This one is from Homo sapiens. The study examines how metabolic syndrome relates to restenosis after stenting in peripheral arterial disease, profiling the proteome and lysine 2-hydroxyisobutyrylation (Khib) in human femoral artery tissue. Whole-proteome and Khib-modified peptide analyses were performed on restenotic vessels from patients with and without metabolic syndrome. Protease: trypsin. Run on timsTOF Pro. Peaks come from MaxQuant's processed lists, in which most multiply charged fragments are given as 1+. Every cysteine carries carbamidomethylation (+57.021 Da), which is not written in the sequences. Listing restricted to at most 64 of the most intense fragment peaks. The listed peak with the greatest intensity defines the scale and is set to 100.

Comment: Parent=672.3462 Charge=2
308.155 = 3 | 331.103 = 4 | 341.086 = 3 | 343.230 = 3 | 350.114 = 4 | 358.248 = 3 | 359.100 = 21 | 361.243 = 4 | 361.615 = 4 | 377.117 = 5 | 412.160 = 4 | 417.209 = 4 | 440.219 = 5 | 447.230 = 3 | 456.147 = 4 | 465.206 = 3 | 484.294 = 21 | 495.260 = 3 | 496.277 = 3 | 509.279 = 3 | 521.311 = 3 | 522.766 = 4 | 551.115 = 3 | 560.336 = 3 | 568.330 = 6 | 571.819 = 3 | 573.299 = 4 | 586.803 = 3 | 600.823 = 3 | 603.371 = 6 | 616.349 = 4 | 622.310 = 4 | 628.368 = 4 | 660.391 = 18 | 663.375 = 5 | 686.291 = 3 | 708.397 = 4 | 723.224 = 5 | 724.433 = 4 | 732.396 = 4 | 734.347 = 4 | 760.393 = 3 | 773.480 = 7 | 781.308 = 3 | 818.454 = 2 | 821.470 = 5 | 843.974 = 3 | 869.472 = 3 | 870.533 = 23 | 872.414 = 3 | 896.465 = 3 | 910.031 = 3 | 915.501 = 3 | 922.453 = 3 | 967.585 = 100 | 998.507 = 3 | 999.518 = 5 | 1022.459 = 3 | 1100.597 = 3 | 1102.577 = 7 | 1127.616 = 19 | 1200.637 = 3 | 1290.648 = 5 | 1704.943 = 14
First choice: ESCPPLGLETLK [0.99]
Molecular formula: C58H98N14O20S
Mass error: -1.8 ppm
Matched intensity: 54%
Backbone bonds with an ion: 7 of 11
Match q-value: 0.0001
Protein's organism: Homo sapiens
Marked peaks:
ion	m/z
y3	361.243
y5	603.371
y6	660.391
y7	773.480
y8	870.533
y9	967.585
y9(2+)	484.294
y10	1127.616
b3	377.117
y3-18	343.230
b3-18	359.100
b4-18	456.147